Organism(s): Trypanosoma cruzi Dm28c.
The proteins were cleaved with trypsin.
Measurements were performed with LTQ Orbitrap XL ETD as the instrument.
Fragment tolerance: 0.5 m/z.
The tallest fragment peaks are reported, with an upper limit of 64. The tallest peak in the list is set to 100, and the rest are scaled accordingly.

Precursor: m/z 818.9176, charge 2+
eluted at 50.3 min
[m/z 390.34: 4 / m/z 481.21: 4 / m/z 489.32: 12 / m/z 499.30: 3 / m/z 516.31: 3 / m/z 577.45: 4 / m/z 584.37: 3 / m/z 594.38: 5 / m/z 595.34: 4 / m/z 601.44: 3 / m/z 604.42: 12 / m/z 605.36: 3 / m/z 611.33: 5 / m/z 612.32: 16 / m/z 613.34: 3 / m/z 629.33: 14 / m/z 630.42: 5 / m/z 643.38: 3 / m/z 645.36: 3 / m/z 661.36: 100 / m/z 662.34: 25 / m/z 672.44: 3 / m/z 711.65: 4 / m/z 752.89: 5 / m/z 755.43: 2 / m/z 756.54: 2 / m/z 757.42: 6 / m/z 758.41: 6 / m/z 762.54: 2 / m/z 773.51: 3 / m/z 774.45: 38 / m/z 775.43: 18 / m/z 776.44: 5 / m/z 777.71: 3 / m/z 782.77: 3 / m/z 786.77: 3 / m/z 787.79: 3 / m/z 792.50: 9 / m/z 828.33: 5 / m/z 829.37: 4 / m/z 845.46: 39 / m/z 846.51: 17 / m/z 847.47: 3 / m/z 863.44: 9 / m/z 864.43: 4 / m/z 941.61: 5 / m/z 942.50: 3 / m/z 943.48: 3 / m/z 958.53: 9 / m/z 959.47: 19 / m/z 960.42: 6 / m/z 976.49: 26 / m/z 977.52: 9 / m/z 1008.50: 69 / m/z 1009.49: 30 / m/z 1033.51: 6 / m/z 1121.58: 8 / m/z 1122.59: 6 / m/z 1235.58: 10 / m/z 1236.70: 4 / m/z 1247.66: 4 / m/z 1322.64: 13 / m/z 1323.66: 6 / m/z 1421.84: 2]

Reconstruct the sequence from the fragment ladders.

The precursor has m/z 818.9176 and charge 2+, which gives a neutral mass of 1635.821 Da.

y series from the C-terminal end, starting value H2O + H+ (19.018):
y(n) 390.34: +371.32 = a gap, left open
y(n) 489.32: +98.98 = V
y(n) 604.42: +115.10 = D
y(n) 661.36: +56.94 = G
y(n) 774.45: +113.09 = L/I
y(n) 845.46: +71.01 = A
y(n) 1008.50: +163.04 = Y
y(n) 1121.58: +113.08 = L/I
y(n) 1235.58: +114.00 = N
y(n) 1322.64: +87.06 = S
y(n) 1421.84: +99.20 = V
From the last y ion up to MH+: 214.99 = a gap that fits K/Q + S, or N + T (order open)

b series | from N-terminus | start H+ (1.007):
b(n) 516.31: +515.30 = a gap, left open
b(n) 629.33: +113.02 = L/I
b(n) 792.50: +163.17 = Y
b(n) 863.44: +70.94 = A
b(n) 976.49: +113.05 = L/I
b(n) 1033.51: +57.02 = G
b(n) 1247.66: +214.15 = a gap that fits D + V, or L/I + T (order open)
From the last b ion to the whole peptide (MH+ - H2O): 371.16 = a gap, left open

From these steps alone: [214.99]VSNLYALGDV[371.32]. Leu and Ile weigh the same, so both are written L.

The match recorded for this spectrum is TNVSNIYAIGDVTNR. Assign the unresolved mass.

TN weighs 215.091, for the gap of 214.99.
TNR weighs 371.192, for the gap of 371.32.
Its calculated mass is 1635.822 Da, and the precursor gives 1635.821.

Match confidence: 0.99
Assignments:
mz,ion
390.34,y3+
489.32,y4+
499.30,b5-NH3+
516.31,b5+
604.42,y5+
605.36,y5+ M+1
611.33,b6-H2O+
612.32,b6-NH3+
613.34,b6-NH3+ M+1
629.33,b6+
630.42,b6+ M+1
643.38,y6-H2O+
661.36,y6+
662.34,y6+ M+1
757.42,y7-NH3+
774.45,y7+
775.43,y7+ M+1
792.50,b7+
828.33,y8-NH3+
845.46,y8+
846.51,y8+ M+1
863.44,b8+
864.43,b8+ M+1
958.53,b9-H2O+
959.47,b9-NH3+
960.42,b9-NH3+ M+1
976.49,b9+
977.52,b9+ M+1
1008.50,y9+
1009.49,y9+ M+1
1033.51,b10+
1121.58,y10+
1122.59,y10+ M+1
1235.58,y11+
1236.70,y11+ M+1
1247.66,b12+
1322.64,y12+
1323.66,y12+ M+1
1421.84,y13+